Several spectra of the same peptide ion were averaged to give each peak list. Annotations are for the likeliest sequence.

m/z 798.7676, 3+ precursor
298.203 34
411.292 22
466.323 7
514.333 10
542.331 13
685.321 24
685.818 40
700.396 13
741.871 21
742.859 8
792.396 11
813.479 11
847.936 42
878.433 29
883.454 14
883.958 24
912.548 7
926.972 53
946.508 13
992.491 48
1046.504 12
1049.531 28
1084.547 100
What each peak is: 298.203 (int IAL); 411.292 (b4); 514.333 (a5); 542.331 (b5); 685.321 (y13 2+); 700.396 (b7); 741.871 (y14 2+); 813.479 (b8); 847.936 (y16 2+); 883.454 (y17 2+); 883.958 (y17 2+ M+1); 912.548 (b9); 926.972 (y18 2+); 992.491 (y19 2+); 1084.547 (y21 2+)
Likeliest peptide: LIALMSAIVLGEHPGTMVVTDAR
Match confidence: good, 90%
Chemical formula: C105H180N28O31S2 | Theoretical neutral mass: 2393.2811 Da | Explained intensity: 75% | Order taken from the database: A3-L4, G11-R23

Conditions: In terms of species, the sample is from Zea mays. Fragmentation was done with CID.